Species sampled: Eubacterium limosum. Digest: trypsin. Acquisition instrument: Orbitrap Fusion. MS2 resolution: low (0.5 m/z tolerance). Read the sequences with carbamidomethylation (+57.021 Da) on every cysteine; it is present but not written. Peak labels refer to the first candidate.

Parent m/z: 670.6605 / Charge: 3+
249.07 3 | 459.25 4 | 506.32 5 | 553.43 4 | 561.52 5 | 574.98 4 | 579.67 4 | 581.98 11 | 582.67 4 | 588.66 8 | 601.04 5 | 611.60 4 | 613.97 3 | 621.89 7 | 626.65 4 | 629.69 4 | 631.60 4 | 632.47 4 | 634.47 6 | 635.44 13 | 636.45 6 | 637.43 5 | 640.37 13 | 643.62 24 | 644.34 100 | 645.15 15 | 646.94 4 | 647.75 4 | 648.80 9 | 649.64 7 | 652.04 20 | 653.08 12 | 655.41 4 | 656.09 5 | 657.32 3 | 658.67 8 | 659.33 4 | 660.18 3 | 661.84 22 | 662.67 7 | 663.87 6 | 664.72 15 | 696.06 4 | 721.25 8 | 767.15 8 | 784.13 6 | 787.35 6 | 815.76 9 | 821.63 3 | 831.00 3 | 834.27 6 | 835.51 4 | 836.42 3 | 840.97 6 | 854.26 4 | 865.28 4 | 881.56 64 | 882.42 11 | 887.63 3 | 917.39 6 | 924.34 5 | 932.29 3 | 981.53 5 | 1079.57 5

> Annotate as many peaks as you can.
881.56 y15^2
652.04 y11^2
664.72 prec-H2O^3
767.15 y13^2
588.66 b10^2
721.25 y6
981.53 y8
696.06 b12^2
249.07 b2
831.00 y14^2

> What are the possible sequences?
TFTQDDAHIFLTMDQVK
Chance of being right: 0.99

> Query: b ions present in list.
b2, b10 and b12.

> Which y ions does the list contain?
y6, y8, y11, y13, y14 and y15.

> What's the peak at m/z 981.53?
m/z: 981.53 | Ion: y8 | Description: the last 8 residues (FLTMDQVK), charge 1+

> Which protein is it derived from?
Threonine--tRNA ligase (thrS, A0ABT5UQH4), residues 376 to 392 (other genes whose proteins hold it: 1).